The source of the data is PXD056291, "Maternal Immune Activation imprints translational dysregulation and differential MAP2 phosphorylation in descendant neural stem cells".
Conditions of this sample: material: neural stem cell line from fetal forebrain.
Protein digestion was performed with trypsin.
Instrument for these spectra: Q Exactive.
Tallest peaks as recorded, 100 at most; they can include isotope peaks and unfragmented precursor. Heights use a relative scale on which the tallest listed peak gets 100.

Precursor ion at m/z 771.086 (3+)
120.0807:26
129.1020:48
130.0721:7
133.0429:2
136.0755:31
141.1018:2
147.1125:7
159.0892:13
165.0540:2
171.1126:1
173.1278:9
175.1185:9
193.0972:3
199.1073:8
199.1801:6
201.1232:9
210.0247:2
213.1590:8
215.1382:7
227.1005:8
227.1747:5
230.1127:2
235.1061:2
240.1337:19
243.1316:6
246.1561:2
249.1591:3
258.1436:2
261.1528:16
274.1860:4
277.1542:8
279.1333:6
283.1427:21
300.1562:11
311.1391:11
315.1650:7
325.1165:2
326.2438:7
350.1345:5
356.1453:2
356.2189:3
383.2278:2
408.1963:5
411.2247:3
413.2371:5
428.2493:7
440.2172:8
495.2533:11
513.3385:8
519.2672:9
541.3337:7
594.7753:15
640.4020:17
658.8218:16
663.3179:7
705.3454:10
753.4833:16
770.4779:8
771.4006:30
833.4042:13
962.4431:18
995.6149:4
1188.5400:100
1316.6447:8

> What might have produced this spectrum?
{"KGELLVIIEKPEEQWWSAR": "99%"}

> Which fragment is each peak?
159.0892: Imm-W
175.1185: y1
199.1073: PE-CO internal
199.1801: LL-CO internal
213.1590: LV internal
215.1382: EL-CO internal
227.1005: PE internal
227.1747: LL internal
240.1337: EK-H2O internal
243.1316: EL internal
246.1561: y2
258.1436: EK internal
300.1562: GEL internal
315.1650: b3
326.2438: LLV internal
356.1453: PEE internal
356.2189: ELL internal
408.1963: y6-H2O 2+
411.2247: b4-NH3
413.2371: GELL internal
428.2493: b4
513.3385: a5
519.2672: y4
541.3337: b5
594.7753: y9 2+
640.4020: b6
658.8218: y10 2+
705.3454: y5
753.4833: b7
833.4042: y6
962.4431: y7
995.6149: b9
1188.5400: y9
1316.6447: y10

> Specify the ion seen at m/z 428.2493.
The ion observed at m/z 428.2493 is b4. It represents the first 4 residues (KGEL), charge 1+.

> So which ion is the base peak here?
The ion y9 gives the peak at m/z 1188.5400; it corresponds to the last 9 residues (PEEQWWSAR), charge 1+.